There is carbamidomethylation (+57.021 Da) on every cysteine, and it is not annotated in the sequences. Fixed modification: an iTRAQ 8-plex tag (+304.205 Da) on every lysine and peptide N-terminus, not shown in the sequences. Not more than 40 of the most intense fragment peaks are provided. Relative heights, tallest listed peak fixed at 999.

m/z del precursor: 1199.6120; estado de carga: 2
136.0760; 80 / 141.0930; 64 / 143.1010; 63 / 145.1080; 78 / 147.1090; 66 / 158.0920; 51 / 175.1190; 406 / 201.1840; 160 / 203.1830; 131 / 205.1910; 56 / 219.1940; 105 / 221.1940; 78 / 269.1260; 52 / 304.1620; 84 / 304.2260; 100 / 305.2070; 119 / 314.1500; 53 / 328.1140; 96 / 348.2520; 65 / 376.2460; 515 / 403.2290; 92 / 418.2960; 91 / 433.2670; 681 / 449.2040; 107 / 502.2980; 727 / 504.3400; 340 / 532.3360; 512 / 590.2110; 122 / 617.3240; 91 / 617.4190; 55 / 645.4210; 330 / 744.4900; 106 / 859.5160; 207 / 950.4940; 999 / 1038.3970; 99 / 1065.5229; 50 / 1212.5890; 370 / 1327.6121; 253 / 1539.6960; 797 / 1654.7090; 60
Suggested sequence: AGVLVDPDDFDGYLDVVER, probability 99%
Mods: only the fixed ones; Elemental formula: C100[13C]7H164N25[15N]O36; Mass error: +3.7 ppm; Explained intensity: 84%; Backbone bonds with an ion: 15 of 18; Taxon: Phaeodactylum tricornutum; Measured neutral mass: 2397.209 Da; Order not shown by the fragments: P7-D8, G12-L14
Marked peaks: 950.4940 y8; 1539.6960 y13; 502.2980 y4; 433.2670 b2; 376.2460 b1; 532.3360 b3; 175.1190 y1; 1212.5890 y10; 504.3400 a3; 645.4210 b4; 1327.6121 y11; 859.5160 b6; 590.2110 int(PDDFD); 449.2040 int(DGYL); 744.4900 b5; 328.1140 int(DPD); 403.2290 y3; 617.3240 y5; 304.1620 y2; 136.0760 imm. Y; 348.2520 a1; 1654.7090 y14; 158.0920 y1-NH3; 1065.5229 y9

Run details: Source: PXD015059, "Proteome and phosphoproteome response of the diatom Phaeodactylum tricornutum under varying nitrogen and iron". The sample analysed here came from Phaeodactylum tricornutum. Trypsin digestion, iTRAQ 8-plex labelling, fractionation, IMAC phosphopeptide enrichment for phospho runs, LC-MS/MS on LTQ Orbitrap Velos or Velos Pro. Sample conditions: material: cells. Digest: trypsin. Acquired on LTQ Orbitrap Velos.